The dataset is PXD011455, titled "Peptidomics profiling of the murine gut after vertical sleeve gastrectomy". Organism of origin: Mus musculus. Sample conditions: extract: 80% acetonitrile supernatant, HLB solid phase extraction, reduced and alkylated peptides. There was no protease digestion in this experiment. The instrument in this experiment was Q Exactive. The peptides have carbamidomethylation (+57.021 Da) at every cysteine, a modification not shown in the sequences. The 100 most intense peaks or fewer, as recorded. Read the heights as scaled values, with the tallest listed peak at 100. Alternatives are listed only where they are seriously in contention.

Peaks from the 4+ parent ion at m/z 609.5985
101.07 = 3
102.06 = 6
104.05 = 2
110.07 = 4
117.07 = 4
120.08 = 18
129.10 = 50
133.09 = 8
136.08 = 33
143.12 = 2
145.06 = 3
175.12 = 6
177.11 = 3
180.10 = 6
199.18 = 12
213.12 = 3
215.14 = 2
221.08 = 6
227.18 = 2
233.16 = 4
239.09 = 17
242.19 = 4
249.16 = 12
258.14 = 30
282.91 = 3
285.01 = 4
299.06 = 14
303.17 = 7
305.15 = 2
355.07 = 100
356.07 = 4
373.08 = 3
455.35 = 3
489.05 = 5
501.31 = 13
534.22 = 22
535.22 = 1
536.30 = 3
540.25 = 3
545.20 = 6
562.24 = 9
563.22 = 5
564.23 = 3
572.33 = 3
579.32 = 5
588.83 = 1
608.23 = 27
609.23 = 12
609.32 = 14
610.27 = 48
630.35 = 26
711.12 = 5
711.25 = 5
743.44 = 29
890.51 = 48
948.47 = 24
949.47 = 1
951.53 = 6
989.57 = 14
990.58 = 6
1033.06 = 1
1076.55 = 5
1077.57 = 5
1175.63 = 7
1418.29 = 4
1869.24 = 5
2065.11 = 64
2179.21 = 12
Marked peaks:
mz,ion
175.12,y1
501.31,y4
630.35,y5
743.44,y6
890.51,y7
989.57,y8
951.53,y16++
2065.11,y17
1033.06,y17++
145.06,b2
258.14,b3
117.07,a2
199.18,int. LI-CO
227.18,int. LI
242.19,int. LK
102.06,Imm-E
120.08,Imm-F
136.08,Imm-Y
Proposed peptide: SGLIYEETRGVLKVFLENVIR, 99%
Theoretical neutral mass: 2434.3584 Da
Precursor error: +2.7 ppm
Bonds covered: 10 of 20
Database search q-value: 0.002
Order taken from the database: S1-G2, E6-K13, N18-I20